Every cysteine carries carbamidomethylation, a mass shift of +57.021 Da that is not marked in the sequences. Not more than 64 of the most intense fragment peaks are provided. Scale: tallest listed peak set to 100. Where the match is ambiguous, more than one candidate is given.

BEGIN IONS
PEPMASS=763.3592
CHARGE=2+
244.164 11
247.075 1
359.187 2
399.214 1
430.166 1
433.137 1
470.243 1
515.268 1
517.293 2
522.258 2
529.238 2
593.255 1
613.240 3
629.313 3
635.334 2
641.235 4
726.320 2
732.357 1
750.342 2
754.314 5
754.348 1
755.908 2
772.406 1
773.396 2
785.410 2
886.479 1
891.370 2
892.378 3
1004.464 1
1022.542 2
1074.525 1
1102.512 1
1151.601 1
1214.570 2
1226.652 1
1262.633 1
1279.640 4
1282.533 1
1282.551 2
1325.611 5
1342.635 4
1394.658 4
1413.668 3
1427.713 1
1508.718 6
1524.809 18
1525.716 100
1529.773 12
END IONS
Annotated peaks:
y2 +PK: 244.164
y3 +D: 359.187
y4 +Y: 522.258
y5 +I: 635.334
y6 +H: 772.406
y8 +HL: 1022.542
y11 +EGA: 1279.640
y12 +D: 1394.658
b2 +MD: 247.075
b4 +EG: 433.137
b6 +AH: 641.235
b7 +L: 754.314
b8 +H: 891.370
b9 +I: 1004.464
b11 +YD: 1282.551
y11-NH3: 1262.633
a6: 613.240
a7: 726.320
prec-H2O++: 754.348
prec: 1525.716
internal HIYD: 529.238
Matches:
#1 MDEGAHLHIYDPK (0.99)
PTMs: none
Formula: C67H100N18O21S
Calculated mass: 1524.7031 Da
Mass error: +0.5 ppm
Share of listed intensity explained: 65%
Cleavages seen: 10 of 12
Protein match: UDP-glucose 6-dehydrogenase (UGDH, O60701)
Protein positions: 358-370
Protein's organism: Homo sapiens
Cleavage: one end was not made by the enzyme
Order taken from the database: E3-G4, P12-K13

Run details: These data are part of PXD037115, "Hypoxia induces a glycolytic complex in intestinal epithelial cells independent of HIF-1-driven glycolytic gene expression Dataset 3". The sample analysed here came from Homo sapiens. Experimental condition: strain: Caco-2; material: cells. Enzymatic digestion was performed using trypsin. Recorded on Q Exactive. The peak lists were processed by MaxQuant, which moves fragments of known charge to their 1+ m/z.